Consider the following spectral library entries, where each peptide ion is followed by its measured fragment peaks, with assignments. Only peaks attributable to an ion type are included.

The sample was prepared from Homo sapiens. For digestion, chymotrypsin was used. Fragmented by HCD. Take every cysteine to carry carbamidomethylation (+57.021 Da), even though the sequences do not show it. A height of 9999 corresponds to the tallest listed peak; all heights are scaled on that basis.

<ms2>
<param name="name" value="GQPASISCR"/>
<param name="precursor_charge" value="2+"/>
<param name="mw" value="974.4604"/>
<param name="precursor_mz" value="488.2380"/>
<msms>
  <ion mz="790.388" intensity="9999" assignment="y7"/>
  <ion mz="622.297" intensity="5463" assignment="y5"/>
  <ion mz="693.335" intensity="4173" assignment="y6"/>
  <ion mz="395.698" intensity="2771" assignment="y7++"/>
  <ion mz="186.087" intensity="2624" assignment="b2"/>
  <ion mz="169.061" intensity="2474" assignment="b2-NH3"/>
  <ion mz="422.182" intensity="1423" assignment="y3"/>
  <ion mz="101.071" intensity="1265" assignment="imm Q"/>
  <ion mz="535.267" intensity="1181" assignment="y4"/>
  <ion mz="256.129" intensity="907" assignment="internal PAS"/>
  <ion mz="175.119" intensity="863" assignment="y1"/>
  <ion mz="386.692" intensity="693" assignment="y7-H2O++"/>
  <ion mz="288.153" intensity="679" assignment="internal SIS"/>
  <ion mz="133.043" intensity="618" assignment="imm C(cam)"/>
</msms>
</ms2>
Conf.: 0.99

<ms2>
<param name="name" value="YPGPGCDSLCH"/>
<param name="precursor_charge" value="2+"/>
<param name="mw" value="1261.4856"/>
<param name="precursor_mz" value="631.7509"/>
<msms>
  <ion mz="550.219" intensity="9999" assignment="y10++"/>
  <ion mz="156.077" intensity="9609" assignment="y1"/>
  <ion mz="1002.375" intensity="7734" assignment="y9"/>
  <ion mz="473.182" intensity="5058" assignment="y8++"/>
  <ion mz="136.076" intensity="4742" assignment="imm Y"/>
  <ion mz="316.107" intensity="4344" assignment="y2"/>
  <ion mz="501.693" intensity="3305" assignment="y9++"/>
  <ion mz="945.355" intensity="3027" assignment="y8"/>
  <ion mz="233.128" intensity="2998" assignment="a2"/>
  <ion mz="848.303" intensity="2832" assignment="y7"/>
  <ion mz="584.214" intensity="1808" assignment="internal PGPGCD"/>
  <ion mz="516.224" intensity="1748" assignment="y4"/>
  <ion mz="133.043" intensity="1648" assignment="imm C(cam)"/>
  <ion mz="261.123" intensity="1610" assignment="b2"/>
  <ion mz="430.139" intensity="1570" assignment="internal PGCD"/>
  <ion mz="791.282" intensity="1422" assignment="y6"/>
  <ion mz="1099.424" intensity="1226" assignment="y10"/>
  <ion mz="298.096" intensity="1061" assignment="y2-H2O"/>
  <ion mz="318.145" intensity="1020" assignment="b3"/>
  <ion mz="1107.418" intensity="1006" assignment="b10"/>
  <ion mz="747.273" intensity="816" assignment="b7"/>
  <ion mz="984.362" intensity="807" assignment="y9-H2O"/>
  <ion mz="947.395" intensity="737" assignment="b9"/>
</msms>
</ms2>
Conf.: 0.99

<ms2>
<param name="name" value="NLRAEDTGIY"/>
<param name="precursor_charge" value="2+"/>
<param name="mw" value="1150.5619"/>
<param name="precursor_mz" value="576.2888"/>
<msms>
  <ion mz="182.081" intensity="9999" assignment="y1"/>
  <ion mz="970.495" intensity="7391" assignment="b9"/>
  <ion mz="800.390" intensity="6250" assignment="b7"/>
  <ion mz="942.500" intensity="5301" assignment="a9"/>
  <ion mz="699.341" intensity="5255" assignment="b6"/>
  <ion mz="136.076" intensity="5088" assignment="imm Y"/>
  <ion mz="782.379" intensity="3005" assignment="b7-H2O"/>
  <ion mz="391.693" intensity="1731" assignment="b7-H2O++"/>
  <ion mz="400.698" intensity="1431" assignment="b7++"/>
  <ion mz="584.316" intensity="1079" assignment="b5"/>
  <ion mz="556.321" intensity="628" assignment="a5"/>
  <ion mz="384.236" intensity="570" assignment="b3"/>
  <ion mz="200.139" intensity="546" assignment="a2"/>
  <ion mz="228.134" intensity="529" assignment="b2"/>
  <ion mz="567.769" intensity="493" assignment="p-NH3++"/>
</msms>
</ms2>
Conf.: 0.99